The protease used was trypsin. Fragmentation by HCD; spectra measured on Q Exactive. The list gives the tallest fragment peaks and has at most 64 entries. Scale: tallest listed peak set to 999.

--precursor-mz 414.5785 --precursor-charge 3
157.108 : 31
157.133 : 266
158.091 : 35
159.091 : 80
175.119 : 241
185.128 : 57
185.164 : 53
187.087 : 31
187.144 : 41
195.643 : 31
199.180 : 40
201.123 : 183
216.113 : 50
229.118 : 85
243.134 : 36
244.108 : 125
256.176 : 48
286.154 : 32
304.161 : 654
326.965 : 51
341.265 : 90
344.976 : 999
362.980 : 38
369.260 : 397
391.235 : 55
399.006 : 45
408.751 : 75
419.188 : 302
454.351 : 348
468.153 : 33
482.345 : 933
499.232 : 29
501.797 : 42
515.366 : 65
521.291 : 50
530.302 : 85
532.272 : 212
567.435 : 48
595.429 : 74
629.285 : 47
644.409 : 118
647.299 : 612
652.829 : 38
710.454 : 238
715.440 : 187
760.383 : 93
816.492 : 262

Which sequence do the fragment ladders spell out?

A precursor at m/z 414.5785 with charge 3+ means a neutral mass of 1240.714 Da.

y ions in order from the C-terminus, measured from water plus a proton (19.018):
y1 175.119: +156.101 = R
y2 304.161: +129.042 = E
y3 419.188: +115.027 = D
y4 532.272: +113.084 = L/I
y5 647.299: +115.027 = D
y6 760.383: +113.084 = L/I
Whole peptide (MH+) minus the last y ion: 481.34 = a gap of unknown composition

The b-ion series, read from the N-terminus, with a start of 1.007 (one proton):
b2 256.176: +255.169 = a gap consistent with R + V
b3 369.260: +113.084 = L/I
b4 482.345: +113.085 = L/I
b5 595.429: +113.084 = L/I
b6 710.454: +115.025 = D

Together the steps give <gap 255.169>LLLDLDER, with each open stretch written as its mass. L is written for L/I.

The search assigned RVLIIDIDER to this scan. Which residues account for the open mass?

RV accounts for the 255.169 gap (calc. 255.170).
Total: 1240.714 Da calculated, 1240.714 Da from the precursor.

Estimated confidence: 0.99
Fragment assignments:
ion	m/z
y1-H2O	157.108
y1-NH3	158.091
y1	175.119
int(ID-CO)	201.123
int(ID)	229.118
b2	256.176
y2-H2O	286.154
y2	304.161
a3	341.265
b3	369.260
y3	419.188
a4	454.351
b4	482.345
y4	532.272
a5	567.435
b5	595.429
y5-H2O	629.285
y5	647.299
b6	710.454
y6	760.383